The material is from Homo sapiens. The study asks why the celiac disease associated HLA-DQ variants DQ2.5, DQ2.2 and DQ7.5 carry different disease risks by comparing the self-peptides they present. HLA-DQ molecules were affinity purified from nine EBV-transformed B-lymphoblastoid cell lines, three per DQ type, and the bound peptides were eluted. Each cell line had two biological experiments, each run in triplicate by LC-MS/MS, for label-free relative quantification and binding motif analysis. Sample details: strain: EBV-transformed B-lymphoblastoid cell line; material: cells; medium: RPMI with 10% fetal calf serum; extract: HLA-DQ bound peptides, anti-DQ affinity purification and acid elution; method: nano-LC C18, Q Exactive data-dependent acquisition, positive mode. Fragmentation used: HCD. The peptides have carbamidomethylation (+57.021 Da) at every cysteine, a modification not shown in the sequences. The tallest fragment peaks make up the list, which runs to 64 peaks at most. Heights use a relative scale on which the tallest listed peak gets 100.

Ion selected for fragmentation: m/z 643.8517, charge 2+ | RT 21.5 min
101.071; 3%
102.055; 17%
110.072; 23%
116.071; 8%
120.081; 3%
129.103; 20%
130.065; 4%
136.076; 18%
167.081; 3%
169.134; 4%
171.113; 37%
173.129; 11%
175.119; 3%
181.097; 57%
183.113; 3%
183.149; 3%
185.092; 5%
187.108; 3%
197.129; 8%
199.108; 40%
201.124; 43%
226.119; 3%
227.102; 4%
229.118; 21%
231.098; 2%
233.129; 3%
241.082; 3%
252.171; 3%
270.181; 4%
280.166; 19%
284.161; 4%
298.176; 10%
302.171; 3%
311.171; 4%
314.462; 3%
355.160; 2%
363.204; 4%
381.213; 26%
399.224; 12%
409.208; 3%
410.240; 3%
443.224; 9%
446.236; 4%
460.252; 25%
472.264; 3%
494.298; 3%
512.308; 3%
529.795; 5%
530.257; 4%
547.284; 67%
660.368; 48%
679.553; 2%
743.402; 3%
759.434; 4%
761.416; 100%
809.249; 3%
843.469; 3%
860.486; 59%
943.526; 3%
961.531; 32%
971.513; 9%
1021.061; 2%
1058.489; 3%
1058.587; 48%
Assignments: y4 = 460.252, y5 +S = 547.284, y6 +I = 660.368, y7 +T = 761.416, y7++ = 381.213, y8 +V = 860.486, y9 +T = 961.531, y10 +P = 1058.587, y10++ = 529.795, b2 +VE = 229.118, y1-H2O = 102.055, y4-NH3 = 443.224, y5-NH3 = 530.257, y7-H2O = 743.402, y9-H2O = 943.526, y9-H2O++ = 472.264, b4-H2O = 409.208, a2 = 201.124, a3 = 298.176, internal SP-H2O = 167.081, internal PT-CO = 171.113, internal PT-H2O = 181.097, internal SP = 185.092, internal PT = 199.108, internal EP = 227.102, internal TVT-H2O = 284.161, internal TVT = 302.171, internal PTVT = 399.224, internal PTVTI = 512.308
Top candidate: VEPTVTISPSRT - very strong, 99%
Modified residues: none
Formula: C55H95N15O20
Monoisotopic mass: 1285.6878 Da
Error: +0.8 ppm
Precursor neutral mass: 1285.689 Da
Residues the ladder does not order: V1-E2, P9-T12